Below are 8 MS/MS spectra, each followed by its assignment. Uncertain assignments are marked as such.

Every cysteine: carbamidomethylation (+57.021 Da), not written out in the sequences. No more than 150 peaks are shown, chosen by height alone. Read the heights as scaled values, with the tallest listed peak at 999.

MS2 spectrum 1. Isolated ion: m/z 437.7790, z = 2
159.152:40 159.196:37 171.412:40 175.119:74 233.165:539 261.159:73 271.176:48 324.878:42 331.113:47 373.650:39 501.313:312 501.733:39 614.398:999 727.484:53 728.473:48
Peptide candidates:
* FLLVNIR (0.80)
Fragment ions: [(175.119, "y1"), (501.313, "y4"), (614.398, "y5"), (727.484, "y6"), (261.159, "b2"), (271.176, "y2-NH3"), (233.165, "a2")]

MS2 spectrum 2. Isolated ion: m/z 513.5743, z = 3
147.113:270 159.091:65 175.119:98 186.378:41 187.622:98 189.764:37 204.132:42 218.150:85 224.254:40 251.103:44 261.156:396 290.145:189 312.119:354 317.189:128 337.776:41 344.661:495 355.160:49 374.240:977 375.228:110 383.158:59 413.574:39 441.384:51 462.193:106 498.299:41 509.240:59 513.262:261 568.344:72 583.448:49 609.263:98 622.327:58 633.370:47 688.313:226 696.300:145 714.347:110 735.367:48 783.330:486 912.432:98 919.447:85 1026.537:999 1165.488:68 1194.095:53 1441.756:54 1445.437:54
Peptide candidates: not identified

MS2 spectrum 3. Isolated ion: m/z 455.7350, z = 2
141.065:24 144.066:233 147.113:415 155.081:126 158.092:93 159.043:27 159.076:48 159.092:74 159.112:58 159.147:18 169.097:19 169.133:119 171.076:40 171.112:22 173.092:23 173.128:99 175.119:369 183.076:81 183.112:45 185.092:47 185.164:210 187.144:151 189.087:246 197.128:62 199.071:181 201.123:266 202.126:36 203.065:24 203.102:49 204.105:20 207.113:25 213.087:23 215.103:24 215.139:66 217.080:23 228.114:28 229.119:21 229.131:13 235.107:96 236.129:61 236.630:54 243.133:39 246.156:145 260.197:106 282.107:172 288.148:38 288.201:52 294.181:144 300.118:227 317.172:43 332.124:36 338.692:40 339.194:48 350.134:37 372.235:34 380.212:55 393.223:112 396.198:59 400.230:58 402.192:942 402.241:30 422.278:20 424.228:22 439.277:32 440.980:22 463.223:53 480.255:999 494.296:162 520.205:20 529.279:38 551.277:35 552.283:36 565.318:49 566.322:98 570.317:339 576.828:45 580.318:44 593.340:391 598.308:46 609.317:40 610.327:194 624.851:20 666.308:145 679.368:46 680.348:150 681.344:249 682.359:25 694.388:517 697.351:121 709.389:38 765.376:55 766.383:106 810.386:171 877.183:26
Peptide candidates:
* DTTLSFAR (0.95)
Formula: C39H63N11O14; Backbone bonds with an ion: 6 of 7; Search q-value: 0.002; Protein: Uncharacterized helicase C28H8.3 (C28H8.3, Q09475); Protein positions: 175-182
Fragment ions: [(175.119, "y1"), (246.156, "y2"), (393.223, "y3"), (480.255, "y4"), (593.340, "y5"), (694.388, "y6"), (217.080, "b2"), (158.092, "y1-NH3"), (229.131, "y2-NH3"), (338.692, "y6-H2O++"), (199.071, "b2-H2O"), (300.118, "b3-H2O"), (189.087, "a2")]

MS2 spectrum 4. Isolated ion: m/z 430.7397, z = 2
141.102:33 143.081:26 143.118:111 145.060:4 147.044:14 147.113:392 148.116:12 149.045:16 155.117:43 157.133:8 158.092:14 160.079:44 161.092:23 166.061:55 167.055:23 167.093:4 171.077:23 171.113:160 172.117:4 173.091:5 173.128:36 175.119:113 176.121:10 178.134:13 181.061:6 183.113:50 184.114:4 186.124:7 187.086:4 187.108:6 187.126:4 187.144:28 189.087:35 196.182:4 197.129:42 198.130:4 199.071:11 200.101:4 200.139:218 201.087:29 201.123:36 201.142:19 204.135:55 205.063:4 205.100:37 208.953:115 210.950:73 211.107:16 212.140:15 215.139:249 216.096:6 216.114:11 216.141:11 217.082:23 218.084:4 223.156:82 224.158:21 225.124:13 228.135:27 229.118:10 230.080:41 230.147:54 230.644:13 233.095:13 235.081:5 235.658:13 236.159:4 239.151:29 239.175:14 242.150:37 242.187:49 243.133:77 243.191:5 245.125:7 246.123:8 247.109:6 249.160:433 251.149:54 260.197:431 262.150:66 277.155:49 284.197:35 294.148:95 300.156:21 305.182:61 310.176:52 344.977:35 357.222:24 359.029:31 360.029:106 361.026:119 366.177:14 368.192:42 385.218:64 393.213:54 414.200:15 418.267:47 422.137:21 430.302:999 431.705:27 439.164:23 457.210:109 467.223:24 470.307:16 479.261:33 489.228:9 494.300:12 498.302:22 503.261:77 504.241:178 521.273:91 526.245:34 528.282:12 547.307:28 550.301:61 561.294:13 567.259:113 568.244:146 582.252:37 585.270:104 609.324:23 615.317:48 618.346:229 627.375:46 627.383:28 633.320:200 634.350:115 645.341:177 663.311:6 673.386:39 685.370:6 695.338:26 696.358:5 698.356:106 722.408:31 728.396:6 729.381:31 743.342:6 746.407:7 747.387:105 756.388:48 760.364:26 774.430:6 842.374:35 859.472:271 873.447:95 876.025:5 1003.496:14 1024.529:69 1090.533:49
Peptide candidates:
* LEAELTGK (0.98)
Formula: C37H65N9O14; Backbone bonds with an ion: 7 of 7; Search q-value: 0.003; Protein: AIP3 domain-containing protein (C14F11.4, B3WFT8); Protein positions: 115-122
Fragment ions: [(147.113, "y1"), (204.135, "y2"), (305.182, "y3"), (418.267, "y4"), (547.307, "y5"), (618.346, "y6"), (747.387, "y7"), (243.133, "b2"), (186.124, "y2-H2O"), (187.108, "y2-NH3"), (201.123, "y4-NH3++"), (729.381, "y7-H2O"), (225.124, "b2-H2O"), (696.358, "b7-H2O"), (215.139, "a2"), (148.116, "y1 isotope"), (216.141, "a2 isotope")]

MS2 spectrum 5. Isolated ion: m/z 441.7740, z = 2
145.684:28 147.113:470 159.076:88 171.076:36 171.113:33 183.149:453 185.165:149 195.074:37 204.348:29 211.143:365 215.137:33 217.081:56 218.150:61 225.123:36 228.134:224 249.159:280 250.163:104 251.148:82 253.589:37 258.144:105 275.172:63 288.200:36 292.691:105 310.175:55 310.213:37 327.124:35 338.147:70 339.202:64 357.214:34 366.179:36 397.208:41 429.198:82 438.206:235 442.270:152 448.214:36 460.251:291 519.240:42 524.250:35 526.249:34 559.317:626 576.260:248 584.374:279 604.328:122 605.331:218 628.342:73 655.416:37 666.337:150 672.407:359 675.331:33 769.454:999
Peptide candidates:
* IPLVGQQK (0.95)
Formula: C40H71N11O11; Backbone bonds with an ion: 6 of 7; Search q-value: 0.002; Protein: Helicase ATP-binding domain-containing protein (drh-3, Q93413); Protein positions: 429-436
Fragment ions: [(147.113, "y1"), (275.172, "y2"), (460.251, "y4"), (559.317, "y5"), (672.407, "y6"), (769.454, "y7"), (211.143, "b2"), (258.144, "y2-NH3"), (183.149, "a2"), (310.213, "internal PLV")]

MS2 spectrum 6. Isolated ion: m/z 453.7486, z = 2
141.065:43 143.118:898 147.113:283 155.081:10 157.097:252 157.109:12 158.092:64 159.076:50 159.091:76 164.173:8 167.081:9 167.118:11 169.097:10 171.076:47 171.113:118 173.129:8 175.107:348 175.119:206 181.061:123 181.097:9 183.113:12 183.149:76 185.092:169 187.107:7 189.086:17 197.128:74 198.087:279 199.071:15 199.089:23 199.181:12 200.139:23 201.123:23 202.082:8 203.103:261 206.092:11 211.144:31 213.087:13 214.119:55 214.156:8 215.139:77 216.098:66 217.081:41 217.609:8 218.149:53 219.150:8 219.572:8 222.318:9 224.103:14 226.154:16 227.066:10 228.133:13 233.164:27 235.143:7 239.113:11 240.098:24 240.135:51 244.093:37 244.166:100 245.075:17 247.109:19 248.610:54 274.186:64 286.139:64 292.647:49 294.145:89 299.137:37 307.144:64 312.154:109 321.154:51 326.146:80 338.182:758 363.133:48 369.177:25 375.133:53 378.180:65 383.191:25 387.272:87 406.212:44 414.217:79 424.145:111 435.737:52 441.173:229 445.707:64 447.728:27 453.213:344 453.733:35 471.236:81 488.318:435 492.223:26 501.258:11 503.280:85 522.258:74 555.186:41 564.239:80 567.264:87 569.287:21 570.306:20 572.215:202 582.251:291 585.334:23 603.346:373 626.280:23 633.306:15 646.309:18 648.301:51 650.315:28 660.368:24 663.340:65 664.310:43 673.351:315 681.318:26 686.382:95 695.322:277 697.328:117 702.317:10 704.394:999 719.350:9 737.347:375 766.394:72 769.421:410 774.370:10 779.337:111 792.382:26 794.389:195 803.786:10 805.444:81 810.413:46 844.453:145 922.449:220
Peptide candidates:
* TTTDTIVR (0.99)
Formula: C37H67N11O15; Backbone bonds with an ion: 7 of 7; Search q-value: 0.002
Fragment ions: [(175.119, "y1"), (274.186, "y2"), (387.272, "y3"), (488.318, "y4"), (603.346, "y5"), (704.394, "y6"), (805.444, "y7"), (203.103, "b2"), (633.306, "b6"), (157.109, "y1-H2O"), (158.092, "y1-NH3"), (585.334, "y5-H2O"), (686.382, "y6-H2O"), (185.092, "b2-H2O"), (286.139, "b3-H2O"), (175.107, "a2")]

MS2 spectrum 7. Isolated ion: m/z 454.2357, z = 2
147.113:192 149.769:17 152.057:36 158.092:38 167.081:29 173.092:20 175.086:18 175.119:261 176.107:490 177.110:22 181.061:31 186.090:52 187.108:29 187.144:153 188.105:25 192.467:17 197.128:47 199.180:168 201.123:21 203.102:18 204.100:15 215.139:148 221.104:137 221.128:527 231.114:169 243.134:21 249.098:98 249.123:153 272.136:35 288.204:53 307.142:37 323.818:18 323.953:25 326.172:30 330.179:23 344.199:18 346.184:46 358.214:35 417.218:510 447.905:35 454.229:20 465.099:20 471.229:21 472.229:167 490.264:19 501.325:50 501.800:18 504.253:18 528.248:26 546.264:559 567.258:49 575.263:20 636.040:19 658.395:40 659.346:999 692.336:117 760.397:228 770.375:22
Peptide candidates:
* FTLEANGR (0.98)
Formula: C39H62N12O13; Backbone bonds with an ion: 6 of 7; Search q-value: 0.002; Protein: Methylcrotonoyl-CoA carboxylase subunit alpha, mitochondrial (mccc-1, O45430); Protein positions: 554-561
Fragment ions: [(175.119, "y1"), (346.184, "y3"), (417.218, "y4"), (546.264, "y5"), (659.346, "y6"), (330.179, "y6++"), (760.397, "y7"), (249.123, "b2"), (158.092, "y1-NH3"), (528.248, "y5-H2O"), (231.114, "b2-H2O"), (344.199, "b3-H2O"), (221.128, "a2"), (187.144, "internal TL-CO"), (197.128, "internal TL-H2O"), (215.139, "internal TL"), (243.134, "internal LE")]

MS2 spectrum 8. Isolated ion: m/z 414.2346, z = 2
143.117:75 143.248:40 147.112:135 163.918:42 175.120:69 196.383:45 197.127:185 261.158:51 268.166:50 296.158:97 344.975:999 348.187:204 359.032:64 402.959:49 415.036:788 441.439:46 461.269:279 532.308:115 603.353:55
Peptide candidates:
* [-17.0265]-QLAALSNK (0.98)
Formula: C36H62N10O12; Backbone bonds with an ion: 6 of 7; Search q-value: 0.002; Protein: Probable delta-1-pyrroline-5-carboxylate synthase (alh-13, P54889); Protein positions: 369-376
Fragment ions: [(147.112, "y1"), (261.158, "y2"), (348.187, "y3"), (461.269, "y4"), (532.308, "y5"), (603.353, "y6"), (296.158, "b3"), (197.127, "a2"), (268.166, "a3")]

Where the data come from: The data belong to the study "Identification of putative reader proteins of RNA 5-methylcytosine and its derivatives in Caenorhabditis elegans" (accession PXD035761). Species sampled: Caenorhabditis elegans. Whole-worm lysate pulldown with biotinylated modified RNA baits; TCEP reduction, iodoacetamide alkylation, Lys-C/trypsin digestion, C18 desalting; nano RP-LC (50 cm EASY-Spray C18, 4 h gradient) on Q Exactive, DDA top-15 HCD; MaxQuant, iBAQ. Protein cleavage by trypsin. Source instrument: Q Exactive. Multiply charged fragments may be listed at their singly charged m/z, since the data were charge-deconvoluted.